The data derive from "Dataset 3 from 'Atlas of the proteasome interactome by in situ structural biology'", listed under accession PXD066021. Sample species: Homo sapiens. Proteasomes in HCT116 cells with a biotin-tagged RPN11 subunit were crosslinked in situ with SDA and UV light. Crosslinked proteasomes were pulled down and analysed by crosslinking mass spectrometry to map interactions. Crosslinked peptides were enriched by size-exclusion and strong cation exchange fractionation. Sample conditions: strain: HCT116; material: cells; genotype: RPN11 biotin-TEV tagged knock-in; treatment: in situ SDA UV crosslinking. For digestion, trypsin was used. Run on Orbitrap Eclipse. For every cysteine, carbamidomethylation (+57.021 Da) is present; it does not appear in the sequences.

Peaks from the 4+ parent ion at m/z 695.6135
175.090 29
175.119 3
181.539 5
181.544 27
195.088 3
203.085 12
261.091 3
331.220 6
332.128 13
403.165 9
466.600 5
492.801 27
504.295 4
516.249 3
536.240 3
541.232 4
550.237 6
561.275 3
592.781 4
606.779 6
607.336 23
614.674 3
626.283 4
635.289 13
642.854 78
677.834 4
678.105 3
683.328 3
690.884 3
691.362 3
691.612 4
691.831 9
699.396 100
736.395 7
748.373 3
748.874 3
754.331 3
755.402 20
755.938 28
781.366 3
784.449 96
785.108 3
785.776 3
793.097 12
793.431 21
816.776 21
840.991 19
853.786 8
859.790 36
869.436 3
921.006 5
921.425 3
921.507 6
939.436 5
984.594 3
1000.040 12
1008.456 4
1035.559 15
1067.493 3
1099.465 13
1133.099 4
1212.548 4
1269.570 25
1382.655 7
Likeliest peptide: AMEAIGHAGTCLGILANDGVLLAAERR
Confidence: secure, 99%
Modified residues: only the fixed ones; Molecular formula: C117H199N37O37S2; Monoisotopic mass: 2778.4269 Da; Error: -0.7 ppm; Backbone bonds with an ion: 17 of 26; Organism: Homo sapiens; Neutral mass: 2778.425 Da; Specificity: one end was not made by the enzyme
Peak labels: 175.090 a2, 175.119 y1, 195.088 internal-GH, 203.085 b2, 261.091 internal-ME, 331.220 y2, 332.128 b3, 403.165 b4, 466.600 y13+++, 492.801 y9++, 504.295 y14+++, 516.249 b5, 541.232 b11-H2O++, 550.237 b11++, 606.779 b12++, 607.336 y11++, 626.283 b13-H2O++, 635.289 b13++, 642.854 y12++, 690.884 y13-NH3++, 691.362 prec-NH3++++, 691.612 prec-NH3++++ M+1, 691.831 b14++, 699.396 y13++, 736.395 y21+++, 748.373 b15++, 748.874 b15++ M+1, 755.402 y22+++, 755.938 y14++, 781.366 b8, 784.449 y15++, 793.097 y23+++, 793.431 y23+++ M+1, 816.776 y24+++, 840.991 y16++, 859.790 y25+++, 921.006 y17++, 921.425 b10-H2O, 921.507 y17++ M+1, 939.436 b10, 984.594 y9, 1000.040 y19++, 1035.559 y20++, 1099.465 b11, 1212.548 b12, 1269.570 b13, 1382.655 b14